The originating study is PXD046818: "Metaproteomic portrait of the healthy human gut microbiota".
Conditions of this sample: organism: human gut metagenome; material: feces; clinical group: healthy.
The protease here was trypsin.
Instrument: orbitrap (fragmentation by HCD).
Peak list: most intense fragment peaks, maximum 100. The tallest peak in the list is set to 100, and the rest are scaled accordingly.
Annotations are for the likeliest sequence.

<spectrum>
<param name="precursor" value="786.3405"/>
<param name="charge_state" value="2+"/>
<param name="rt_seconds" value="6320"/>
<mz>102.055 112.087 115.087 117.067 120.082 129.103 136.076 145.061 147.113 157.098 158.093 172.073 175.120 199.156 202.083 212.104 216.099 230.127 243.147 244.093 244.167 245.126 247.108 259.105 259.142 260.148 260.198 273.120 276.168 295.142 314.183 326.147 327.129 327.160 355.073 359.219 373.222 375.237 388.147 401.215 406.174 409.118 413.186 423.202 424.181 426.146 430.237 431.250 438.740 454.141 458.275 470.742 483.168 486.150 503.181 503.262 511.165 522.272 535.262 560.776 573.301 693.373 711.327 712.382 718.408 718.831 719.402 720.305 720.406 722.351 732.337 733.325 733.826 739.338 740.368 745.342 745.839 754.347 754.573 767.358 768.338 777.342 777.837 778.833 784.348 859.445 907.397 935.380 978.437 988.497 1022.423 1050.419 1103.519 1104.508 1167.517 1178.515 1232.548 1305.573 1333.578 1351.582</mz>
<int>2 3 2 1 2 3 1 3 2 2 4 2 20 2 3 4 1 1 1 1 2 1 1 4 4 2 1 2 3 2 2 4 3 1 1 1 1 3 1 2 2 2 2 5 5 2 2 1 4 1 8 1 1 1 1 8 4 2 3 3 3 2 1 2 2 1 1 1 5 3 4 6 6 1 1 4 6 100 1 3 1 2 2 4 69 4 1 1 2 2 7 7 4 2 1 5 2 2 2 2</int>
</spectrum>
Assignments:
754.347	parent-CH4SO++
175.120	y1
503.262	y8-CH4SO++
458.275	y4-CH4SO
1022.423	a9
1050.419	b9
733.826	y12-H2O++
259.142	y2-NH3
158.093	y1-NH3
259.105	b3
438.740	y7-CH4SO++
112.087	imm R-NH3
145.061	b2
573.301	y5-CH4SO
375.237	y3
535.262	y8++
276.168	y2
522.272	y4
102.055	imm E
777.837	parent-NH3++
120.082	imm F
777.342	parent-H2O++
1333.578	b12-CH4SO
388.147	b4
470.742	y7++
1167.517	y9-NH3
486.150	b5-NH3
117.067	a2
503.181	b5
Possible sequences:
1. SGNEDEFRN[Deamidated]M[Oxidation]VTR | 0.99
Elemental formula: C62H98N20O26S | Calculated mass: 1570.6682 Da | Share of listed intensity explained: 48% | Precursor neutral mass: 1570.666 Da